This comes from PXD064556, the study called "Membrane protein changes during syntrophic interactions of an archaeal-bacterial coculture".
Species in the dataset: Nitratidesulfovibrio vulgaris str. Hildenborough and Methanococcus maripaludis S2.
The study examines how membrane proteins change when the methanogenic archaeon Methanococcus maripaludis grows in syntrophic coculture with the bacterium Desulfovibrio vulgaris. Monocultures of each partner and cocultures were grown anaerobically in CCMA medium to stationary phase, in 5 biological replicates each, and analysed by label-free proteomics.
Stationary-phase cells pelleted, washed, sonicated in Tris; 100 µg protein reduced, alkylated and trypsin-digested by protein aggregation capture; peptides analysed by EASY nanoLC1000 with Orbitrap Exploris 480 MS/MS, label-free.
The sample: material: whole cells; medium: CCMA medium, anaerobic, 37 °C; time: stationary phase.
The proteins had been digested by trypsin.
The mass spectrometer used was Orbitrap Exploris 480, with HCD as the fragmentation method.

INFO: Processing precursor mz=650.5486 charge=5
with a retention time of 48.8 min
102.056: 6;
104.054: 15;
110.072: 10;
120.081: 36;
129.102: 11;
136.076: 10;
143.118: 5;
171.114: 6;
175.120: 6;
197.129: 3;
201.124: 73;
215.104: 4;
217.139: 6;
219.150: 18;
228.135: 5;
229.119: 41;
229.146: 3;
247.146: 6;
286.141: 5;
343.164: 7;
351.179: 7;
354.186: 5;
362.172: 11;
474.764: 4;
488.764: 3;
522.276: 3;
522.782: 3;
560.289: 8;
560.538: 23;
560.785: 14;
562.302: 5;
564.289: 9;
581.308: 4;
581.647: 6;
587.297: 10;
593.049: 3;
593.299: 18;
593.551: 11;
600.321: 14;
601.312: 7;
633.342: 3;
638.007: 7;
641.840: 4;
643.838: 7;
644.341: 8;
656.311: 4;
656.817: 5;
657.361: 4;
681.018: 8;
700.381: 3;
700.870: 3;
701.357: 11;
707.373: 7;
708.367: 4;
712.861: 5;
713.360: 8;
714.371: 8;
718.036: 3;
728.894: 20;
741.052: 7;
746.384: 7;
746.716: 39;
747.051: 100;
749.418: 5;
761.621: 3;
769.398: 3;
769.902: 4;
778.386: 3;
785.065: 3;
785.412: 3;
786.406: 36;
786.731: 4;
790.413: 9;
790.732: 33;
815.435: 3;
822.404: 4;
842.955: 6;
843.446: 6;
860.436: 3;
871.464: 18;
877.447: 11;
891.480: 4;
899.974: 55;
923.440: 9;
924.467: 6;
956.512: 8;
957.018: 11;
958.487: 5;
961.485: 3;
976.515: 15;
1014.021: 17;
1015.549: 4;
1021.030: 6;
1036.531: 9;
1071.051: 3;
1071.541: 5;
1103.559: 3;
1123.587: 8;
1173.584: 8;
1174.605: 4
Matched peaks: y1 +R at 175.120, y5 at 707.373, y5(2+) at 354.186, y6 +D at 822.404, y7 +T at 923.440, y8 +I at 1036.531, y9 +H at 1173.584, y9(2+) at 587.297, y10(2+) +L at 643.838, y11(2+) +L at 700.381, y12(2+) +G at 728.894, y13(2+) +D at 786.406, y14(2+) +L at 842.955, y15(2+) +G at 871.464, y15(3+) at 581.308, y16(2+) +G at 899.974, y16(3+) at 600.321, y17(2+) +L at 956.512, y17(3+) at 638.007, y18(2+) +D at 1014.021, b6 at 657.361, b8 +YG at 877.447, b9 +V at 976.515, b9(2+) at 488.764, b10 +F at 1123.587, b10(2+) at 562.302, b8-NH3 at 860.436, b9-H2O at 958.487, internal LGG at 228.135, internal DLG at 286.141, internal DLGG at 343.164, internal FVD at 362.172, imm(E) at 102.056, imm(M) at 104.054, imm(H) at 110.072, imm(F) at 120.081, imm(Y) at 136.076, y15(3+) isotope at 581.647, y10(2+) isotope at 644.341, y17(2+) isotope at 957.018
Candidates:
1. AKNITEYGVFVDLGGLDGLLHITDMSWKR: high
Formula: C147H230N38O43S
Explained intensity: 41%
Bond coverage: 19 of 28
Observed mass: 3247.707 Da
Residues the ladder does not order: A1-E6, Y7-G8, M25-K28